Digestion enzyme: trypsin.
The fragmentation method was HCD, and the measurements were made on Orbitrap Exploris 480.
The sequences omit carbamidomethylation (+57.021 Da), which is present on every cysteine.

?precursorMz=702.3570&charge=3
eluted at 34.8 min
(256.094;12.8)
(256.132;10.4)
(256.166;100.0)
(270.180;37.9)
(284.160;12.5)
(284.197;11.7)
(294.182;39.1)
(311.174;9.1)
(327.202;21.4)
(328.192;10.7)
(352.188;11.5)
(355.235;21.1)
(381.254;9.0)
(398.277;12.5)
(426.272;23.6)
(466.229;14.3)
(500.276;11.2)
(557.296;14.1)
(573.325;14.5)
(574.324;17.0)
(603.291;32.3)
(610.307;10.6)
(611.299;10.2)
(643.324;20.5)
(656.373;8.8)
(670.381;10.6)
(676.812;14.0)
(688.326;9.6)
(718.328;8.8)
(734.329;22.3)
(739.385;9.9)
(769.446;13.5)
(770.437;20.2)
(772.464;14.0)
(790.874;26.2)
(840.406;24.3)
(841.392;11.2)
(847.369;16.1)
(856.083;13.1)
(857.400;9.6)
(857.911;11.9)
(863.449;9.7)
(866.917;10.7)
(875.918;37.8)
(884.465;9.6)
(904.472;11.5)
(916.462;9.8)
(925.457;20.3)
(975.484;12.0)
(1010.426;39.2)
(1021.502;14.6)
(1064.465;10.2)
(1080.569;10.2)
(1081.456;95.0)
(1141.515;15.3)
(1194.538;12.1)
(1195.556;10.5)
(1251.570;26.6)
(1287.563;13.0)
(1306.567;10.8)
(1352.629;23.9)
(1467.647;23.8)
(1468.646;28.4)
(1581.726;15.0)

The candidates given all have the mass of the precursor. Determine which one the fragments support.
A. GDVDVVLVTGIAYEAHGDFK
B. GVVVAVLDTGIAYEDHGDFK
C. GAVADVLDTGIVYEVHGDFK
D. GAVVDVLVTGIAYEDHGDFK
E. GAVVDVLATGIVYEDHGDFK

The answer is B.

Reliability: very strong, 99%
Peak annotations: 294.18: y2, 466.23: y4, 603.29: y5, 718.33: y6, 847.37: y7, 1010.43: y8, 1081.46: y9, 1194.54: y10, 1251.57: y11, 1352.63: y12, 676.81: y12²⁺, 1467.65: y13, 734.33: y13²⁺, 790.87: y14²⁺, 840.41: y15²⁺, 875.92: y16²⁺, 925.46: y17²⁺, 256.17: b3, 355.24: b4, 426.27: b5, 866.92: y16-H2O²⁺, 916.46: y17-H2O²⁺, 398.28: a5, 270.18: VVA internal, 284.20: AVL internal, 1468.65: y13 M+1